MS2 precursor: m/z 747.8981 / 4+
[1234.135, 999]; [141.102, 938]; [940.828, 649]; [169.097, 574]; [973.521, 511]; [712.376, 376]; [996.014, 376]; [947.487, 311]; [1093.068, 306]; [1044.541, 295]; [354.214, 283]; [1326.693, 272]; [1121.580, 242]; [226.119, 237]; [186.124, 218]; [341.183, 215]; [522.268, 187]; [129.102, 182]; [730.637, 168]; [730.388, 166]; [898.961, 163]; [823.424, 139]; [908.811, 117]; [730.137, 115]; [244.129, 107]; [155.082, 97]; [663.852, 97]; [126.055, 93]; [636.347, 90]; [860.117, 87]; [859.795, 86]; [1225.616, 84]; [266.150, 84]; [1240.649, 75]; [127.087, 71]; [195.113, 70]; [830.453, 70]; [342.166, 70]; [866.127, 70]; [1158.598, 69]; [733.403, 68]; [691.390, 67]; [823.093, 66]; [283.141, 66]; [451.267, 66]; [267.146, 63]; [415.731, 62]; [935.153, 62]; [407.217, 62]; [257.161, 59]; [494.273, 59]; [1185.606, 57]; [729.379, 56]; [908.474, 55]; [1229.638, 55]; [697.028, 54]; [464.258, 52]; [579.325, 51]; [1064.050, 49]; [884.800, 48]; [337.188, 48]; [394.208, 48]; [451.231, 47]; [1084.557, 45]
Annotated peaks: [(244.129, "y2 +PQ"), (341.183, "y3 +P"), (729.379, "y13²⁺"), (898.961, "y17²⁺"), (947.487, "y18²⁺ +P"), (996.014, "y19²⁺ +P"), (1044.541, "y20²⁺ +P"), (1093.068, "y21²⁺ +P"), (1121.580, "y22²⁺ +G"), (1185.606, "y23²⁺ +Q"), (1234.135, "y24²⁺ +P"), (823.093, "y24³⁺"), (1326.693, "y26²⁺ +GK"), (884.800, "y26³⁺"), (908.474, "y27³⁺ +A"), (940.828, "y28³⁺ +P"), (730.137, "y29⁴⁺ +P"), (169.097, "b2 +AP"), (266.150, "b3 +P"), (337.188, "b4 +A"), (394.208, "b5 +G"), (226.119, "y2-H2O"), (451.231, "y4-H2O"), (1084.557, "y21-NH3²⁺"), (1225.616, "y24-NH3²⁺"), (730.388, "b8-NH3"), (636.347, "b14-H2O²⁺"), (141.102, "a2"), (127.087, "internal-GP-CO"), (155.082, "internal-GP"), (186.124, "internal-GK"), (195.113, "internal-PP"), (257.161, "internal-AGK"), (283.141, "internal-PQG"), (354.214, "internal-KPQ"), (451.267, "internal-PPAGK"), (579.325, "internal-PAGKPQ"), (823.424, "y24³⁺ isotope"), (908.811, "y27³⁺ isotope")]
Call: APPAGKPQGPPPPPQGGRPPRPAQ(deam)GQQPPQ (prob. 40%); else APPAGKPQGPPPPPQGGRPPRPAQGQ(deam)QPPQ (prob. 35%); else APPAGKPQGPPPPPQ(deam)GGRPPRPAQGQQPPQ (prob. 15%); else APPAGKPQGPPPPPQGGRPPRPAQGQQ(deam)PPQ (prob. 10%)
Source protein: Basic salivary proline-rich protein 4 (PRB4, P10163)
Residues: 281-310
Taxon: Homo sapiens
Neutral mass: 2987.563 Da

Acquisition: Species of origin: Homo sapiens. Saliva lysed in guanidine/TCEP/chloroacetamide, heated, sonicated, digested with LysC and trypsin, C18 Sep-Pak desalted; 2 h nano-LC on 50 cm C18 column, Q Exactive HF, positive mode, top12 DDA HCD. The peptide ions were fragmented by HCD.